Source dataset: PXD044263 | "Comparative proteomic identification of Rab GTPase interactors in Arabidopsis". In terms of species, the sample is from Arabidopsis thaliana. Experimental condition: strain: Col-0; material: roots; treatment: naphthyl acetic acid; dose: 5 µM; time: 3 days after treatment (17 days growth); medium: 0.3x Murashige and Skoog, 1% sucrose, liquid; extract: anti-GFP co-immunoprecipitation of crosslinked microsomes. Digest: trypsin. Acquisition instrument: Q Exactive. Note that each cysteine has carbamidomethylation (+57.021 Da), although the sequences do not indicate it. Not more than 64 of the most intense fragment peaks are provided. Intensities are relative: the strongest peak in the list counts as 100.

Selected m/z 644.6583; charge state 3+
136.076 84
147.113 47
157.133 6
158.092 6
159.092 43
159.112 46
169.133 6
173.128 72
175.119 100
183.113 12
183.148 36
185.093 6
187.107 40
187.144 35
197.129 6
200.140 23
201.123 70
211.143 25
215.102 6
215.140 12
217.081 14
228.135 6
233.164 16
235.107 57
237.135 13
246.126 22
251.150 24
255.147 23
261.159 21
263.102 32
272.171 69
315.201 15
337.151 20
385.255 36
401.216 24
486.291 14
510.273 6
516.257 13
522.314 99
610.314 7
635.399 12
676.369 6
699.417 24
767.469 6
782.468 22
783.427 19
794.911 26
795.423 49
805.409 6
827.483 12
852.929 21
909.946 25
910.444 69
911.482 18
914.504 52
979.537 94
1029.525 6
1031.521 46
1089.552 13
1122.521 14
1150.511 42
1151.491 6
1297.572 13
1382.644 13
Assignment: IDDGTREYAEFLHLPR
Posterior probability: 99%
PTMs: none
Formula: C86H130N24O27
Calculated mass: 1930.9537 Da
Measured neutral mass: 1930.953 Da
Annotated peaks:
136.076 imm. Y
158.092 y(1)-17
175.119 y(1)
201.123 a(2)
255.147 y(2)-17
272.171 y(2)
385.255 y(3)
522.314 y(4)
635.399 y(5)
782.468 y(6)
794.911 y(13)^2
909.946 y(15)^2
1150.511 b(10)
1297.572 b(11)